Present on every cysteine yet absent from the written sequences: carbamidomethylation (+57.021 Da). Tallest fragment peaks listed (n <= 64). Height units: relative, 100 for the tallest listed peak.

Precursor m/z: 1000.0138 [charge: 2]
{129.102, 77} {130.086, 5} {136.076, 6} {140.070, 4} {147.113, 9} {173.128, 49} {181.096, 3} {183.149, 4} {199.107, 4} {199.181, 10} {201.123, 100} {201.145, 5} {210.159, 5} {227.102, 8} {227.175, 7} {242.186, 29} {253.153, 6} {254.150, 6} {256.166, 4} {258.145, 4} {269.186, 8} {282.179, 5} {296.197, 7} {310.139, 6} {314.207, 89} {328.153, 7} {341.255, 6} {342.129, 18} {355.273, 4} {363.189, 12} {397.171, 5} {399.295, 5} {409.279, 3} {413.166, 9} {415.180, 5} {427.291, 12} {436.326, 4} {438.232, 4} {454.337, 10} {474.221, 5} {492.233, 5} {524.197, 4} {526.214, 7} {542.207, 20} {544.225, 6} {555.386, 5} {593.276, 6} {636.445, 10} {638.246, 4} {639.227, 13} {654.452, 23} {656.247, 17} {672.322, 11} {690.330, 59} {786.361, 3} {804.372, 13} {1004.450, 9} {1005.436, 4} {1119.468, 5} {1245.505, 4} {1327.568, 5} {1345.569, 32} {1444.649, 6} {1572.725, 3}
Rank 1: TVLLKVPEDAENPTESEK, probability 0.99
Molecular formula: C86H143N21O33
Intensity explained: 88%
Bond coverage: 13 of 17
Residues whose order the peaks leave open: T1-V2, P7-E8, A10-E11, S16-E17
Annotation: 201.123 b2, 314.207 b3, 129.102 y1-H2O, 690.330 y6, 173.128 a2, 1345.569 y12, 242.186 int. LK, 654.452 b6, 542.207 int. PEDAE, 342.129 int. PED, 656.247 int. PEDAEN, 804.372 y7, 363.189 y3, 427.291 b4, 672.322 y6-H2O, 636.445 b6-H2O, 199.181 int. LL-CO, 454.337 int. VLLK, 413.166 int. PEDA, 147.113 y1, 1004.450 y9, 227.102 int. PE, 328.153 int. PTE, 227.175 int. LL, 296.197 b3-H2O, 544.225 int. PTESE, 1444.649 y13, 593.276 y5, 341.255 int. LKV, 310.139 int. PTE-H2O, 1119.468 y10, 474.221 y4-H2O, 555.386 b5, 1327.568 y12-H2O, 399.295 a4, 492.233 y4, 415.180 int. PTES, 130.086 y1-NH3, 258.145 y2-H2O, 355.273 int. LLK, 199.107 int. PT, 786.361 y7-H2O, 181.096 int. PT-H2O, 409.279 b4-H2O, 1572.725 y14

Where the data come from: Conditions of this sample: run type: standard. Precursor fragmentation: HCD. The sample consists of synthetic peptides.